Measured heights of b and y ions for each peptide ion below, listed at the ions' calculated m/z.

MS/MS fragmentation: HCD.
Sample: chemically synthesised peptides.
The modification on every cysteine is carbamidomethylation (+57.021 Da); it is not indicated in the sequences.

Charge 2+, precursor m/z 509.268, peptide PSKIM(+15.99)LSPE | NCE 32
148.060	0.023 [y1+]
185.092	0.044 [b2+]
245.113	1.000 [y2+]
287.157	0.003 [b5++]
313.187	0.076 [b3+]
332.145	0.073 [y3+]
343.699	0.007 [b6++]
387.215	0.034 [b7++]
426.271	0.037 [b4+]
435.741	0.031 [b8++]
445.229	0.004 [y4+]
573.307	0.037 [b5+]
592.265	0.004 [y5+]
686.391	0.046 [b6+]
773.423	0.189 [b7+]
833.444	0.016 [y7+]
920.476	0.033 [y8+]

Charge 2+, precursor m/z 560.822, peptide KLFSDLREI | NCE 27
132.102	0.010 [y1+]
242.186	0.134 [b2+]
389.255	0.049 [b3+]
417.246	0.035 [y3+]
430.753	0.014 [b7++]
440.232	0.015 [y7++]
476.287	0.015 [b4+]
495.274	0.041 [b8++]
496.774	0.007 [y8++]
530.330	0.352 [y4+]
591.314	0.126 [b5+]
645.357	0.066 [y5+]
704.398	0.008 [b6+]
732.389	0.264 [y6+]
860.499	0.007 [b7+]
879.457	1.000 [y7+]
989.541	0.004 [b8+]
992.541	0.528 [y8+]

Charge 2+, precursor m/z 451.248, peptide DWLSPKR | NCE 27
175.119	0.084 [y1+]
244.153	0.016 [y4++]
300.695	0.096 [y5++]
302.114	0.725 [b2+]
303.214	0.008 [y2+]
393.735	0.215 [y6++]
400.267	0.265 [y3+]
415.198	0.090 [b3+]
487.299	0.882 [y4+]
502.230	0.029 [b4+]
600.383	1.000 [y5+]
786.462	0.006 [y6+]

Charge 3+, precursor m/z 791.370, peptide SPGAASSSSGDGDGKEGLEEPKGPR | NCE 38
175.119	0.232 [y1+]
185.092	0.285 [b2+]
242.114	0.658 [b3+]
272.172	0.106 [y2+]
313.151	0.389 [b4+]
329.193	0.271 [y3+]
384.188	0.150 [b5+]
554.341	1.000 [y5+]
556.291	0.060 [y10++]
648.849	0.256 [y12++]
683.383	0.369 [y6+]
734.873	0.217 [y14++]
792.387	0.064 [y15++]
812.426	0.360 [y7+]
820.897	0.095 [y16++]
864.413	0.130 [y17++]
907.929	0.110 [y18++]
925.510	0.175 [y8+]
951.445	0.159 [y19++]
982.532	0.841 [y9+]
994.961	0.296 [y20++]
1030.480	0.203 [y21++]
1065.999	0.077 [y22++]
1094.509	0.172 [y23++]
1111.574	0.581 [y10+]
1239.669	0.072 [y11+]
1296.691	0.256 [y12+]
1468.739	0.125 [y14+]

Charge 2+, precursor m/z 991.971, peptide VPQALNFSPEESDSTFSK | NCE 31
147.113	0.099 [y1+]
197.128	0.179 [b2+]
234.145	0.265 [y2+]
325.187	0.303 [b3+]
381.213	0.246 [y3+]
396.224	0.589 [b4+]
482.261	0.135 [y4+]
509.308	0.275 [b5+]
569.293	0.374 [y5+]
623.351	0.213 [b6+]
684.320	0.127 [y6+]
770.420	0.155 [b7+]
771.352	0.279 [y7+]
857.452	0.133 [b8+]
900.395	0.174 [y8+]
942.437	0.228 [y17++]
1029.437	0.053 [y9+]
1083.547	0.028 [b10+]
1126.490	1.000 [y10+]
1212.589	0.025 [b11+]
1213.522	0.813 [y11+]
1360.590	0.356 [y12+]
1414.649	0.031 [b13+]
1474.633	0.439 [y13+]
1587.717	0.180 [y14+]
1658.754	0.161 [y15+]
1786.813	0.025 [y16+]

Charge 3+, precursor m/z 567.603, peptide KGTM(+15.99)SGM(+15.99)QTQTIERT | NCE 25
120.066	0.014 [y1+]
186.124	0.012 [b2+]
259.650	0.019 [y4++]
276.167	0.084 [y2+]
287.171	0.010 [b3+]
289.634	0.046 [b6++]
310.174	0.054 [y5++]
363.151	0.135 [b7++]
374.203	0.052 [y6++]
405.209	0.273 [y3+]
424.727	0.081 [y7++]
427.181	0.168 [b8++]
434.207	0.051 [b4+]
477.705	0.634 [b9++]
488.757	0.030 [y8++]
518.293	0.385 [y4+]
521.239	0.028 [b5+]
541.734	0.122 [b10++]
562.274	0.365 [y9++]
578.260	0.110 [b6+]
592.258	0.187 [b11++]
619.341	1.000 [y5+]
634.301	0.014 [y11++]
648.800	0.009 [b12++]
725.296	0.240 [b7+]
747.400	0.608 [y6+]
791.372	0.047 [b14++]
848.447	0.164 [y7+]
853.354	0.188 [b8+]
954.402	0.090 [b9+]
976.506	0.023 [y8+]
1082.460	0.034 [b10+]
1183.508	0.010 [b11+]

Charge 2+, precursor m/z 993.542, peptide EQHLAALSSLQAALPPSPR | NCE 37
175.119	0.070 [y1+]
258.108	0.020 [b2+]
272.172	0.081 [y2+]
395.167	0.964 [b3+]
456.257	0.081 [y4+]
508.251	0.269 [b4+]
553.309	1.000 [y5+]
579.289	0.263 [b5+]
650.326	0.180 [b6+]
666.393	0.104 [y6+]
737.430	0.075 [y7+]
763.410	0.068 [b7+]
808.468	0.141 [y8+]
850.442	0.023 [b8+]
936.526	0.104 [y9+]
1049.610	0.119 [y10+]
1136.642	0.264 [y11+]
1178.616	0.032 [b11+]
1223.674	0.582 [y12+]
1320.691	0.021 [b13+]
1336.758	0.426 [y13+]
1407.795	0.505 [y14+]
1478.833	0.795 [y15+]
1591.917	0.277 [y16+]
1728.976	0.033 [y17+]

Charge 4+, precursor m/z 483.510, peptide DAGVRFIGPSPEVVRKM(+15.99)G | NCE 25
187.071	0.146 [b2+]
244.093	0.025 [b3+]
311.173	0.014 [y8+++]
323.669	0.016 [b6++]
353.207	0.013 [y6++]
372.534	0.048 [y10+++]
380.211	0.014 [b7++]
391.541	0.040 [y11+++]
408.722	0.014 [b8++]
457.248	0.034 [b9++]
466.255	0.130 [y8++]
509.771	0.026 [y9++]
530.292	0.067 [y14+++]
558.298	0.144 [y10++]
563.315	0.075 [y15+++]
582.322	1.000 [y16+++]
586.808	0.235 [y11++]
606.001	0.038 [y17+++]
606.339	0.067 [y5+]
646.331	0.055 [b6+]
759.415	0.019 [b7+]
816.436	0.027 [b8+]

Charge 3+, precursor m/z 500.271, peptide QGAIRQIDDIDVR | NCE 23
175.119	0.040 [y1+]
186.087	0.034 [b2+]
195.111	0.006 [y3++]
251.653	0.056 [y4++]
257.124	0.043 [b3+]
263.658	0.007 [b5++]
274.187	1.000 [y2+]
309.166	0.024 [y5++]
327.688	0.015 [b6++]
366.680	0.047 [y6++]
384.230	0.030 [b7++]
389.214	0.414 [y3+]
423.222	0.029 [y7++]
441.743	0.029 [b8++]
499.257	0.053 [b9++]
502.298	0.211 [y4+]
526.310	0.075 [b5+]
555.799	0.010 [b10++]
565.302	0.360 [y9++]
613.312	0.156 [b11++]
617.325	0.360 [y5+]
621.844	0.140 [y10++]
654.368	0.012 [b6+]
657.362	0.136 [y11++]
685.873	0.239 [y12++]
732.352	0.602 [y6+]
767.452	0.008 [b7+]
845.436	0.040 [y7+]
882.479	0.010 [b8+]
973.495	0.009 [y8+]

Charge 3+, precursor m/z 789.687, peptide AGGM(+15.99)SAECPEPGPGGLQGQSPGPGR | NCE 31
175.119	0.040 [y1+]
186.087	0.039 [b3+]
232.140	0.015 [y2+]
242.137	0.046 [y5++]
329.193	0.040 [y3+]
333.123	0.059 [b4+]
386.215	0.047 [y4+]
420.155	0.021 [b5+]
442.223	0.017 [y9++]
483.267	0.368 [y5+]
491.192	0.052 [b6+]
570.299	0.211 [y6+]
604.313	0.281 [y13++]
620.234	0.112 [b7+]
632.823	0.062 [y14++]
681.350	1.000 [y15++]
698.358	0.067 [y7+]
755.379	0.380 [y8+]
780.265	0.167 [b8+]
794.397	0.085 [y17++]
874.413	0.057 [y18++]
883.438	0.277 [y9+]
996.522	0.066 [y10+]
1006.360	0.153 [b10+]
1053.544	0.048 [y11+]
1110.565	0.081 [y12+]
1160.435	0.040 [b12+]
1207.618	0.079 [y13+]
1264.639	0.066 [y14+]
1361.692	0.139 [y15+]
1371.530	0.023 [b15+]

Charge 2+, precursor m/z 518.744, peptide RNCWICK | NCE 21
147.113	0.324 [y1+]
307.143	0.953 [y2+]
309.134	0.117 [b4++]
365.676	0.092 [b5++]
420.228	0.098 [y3+]
431.182	0.036 [b3+]
445.692	0.064 [b6++]
606.307	0.018 [y4+]
617.261	0.191 [b4+]
730.345	1.000 [b5+]
880.380	0.031 [y6+]
890.376	0.429 [b6+]

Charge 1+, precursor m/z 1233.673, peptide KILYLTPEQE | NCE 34
148.060	0.038 [y1+]
242.186	0.101 [b2+]
276.119	0.385 [y2+]
355.270	0.223 [b3+]
405.162	0.053 [y3+]
502.214	1.000 [y4+]
518.334	0.177 [b4+]
603.262	0.438 [y5+]
631.418	0.226 [b5+]
732.465	0.510 [b6+]
1105.578	0.041 [y9+]

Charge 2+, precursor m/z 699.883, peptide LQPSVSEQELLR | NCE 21
175.119	0.009 [y1+]
242.150	0.336 [b2+]
401.287	0.005 [y3+]
426.235	0.006 [b4+]
525.303	0.009 [b5+]
579.312	1.000 [y10++]
643.341	0.011 [y11++]
658.388	0.008 [y5+]
787.431	0.008 [y6+]
874.463	0.047 [y7+]
973.531	0.013 [y8+]
1060.563	0.010 [y9+]
1157.616	0.549 [y10+]
1224.647	0.004 [b11+]

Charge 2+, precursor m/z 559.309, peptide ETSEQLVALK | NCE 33
147.113	0.889 [y1+]
231.098	0.236 [b2+]
260.197	0.342 [y2+]
331.234	1.000 [y3+]
430.302	0.463 [y4+]
444.263	0.056 [y8++]
543.386	0.522 [y5+]
671.445	0.625 [y6+]
800.488	0.253 [y7+]
887.520	0.511 [y8+]
988.567	0.067 [y9+]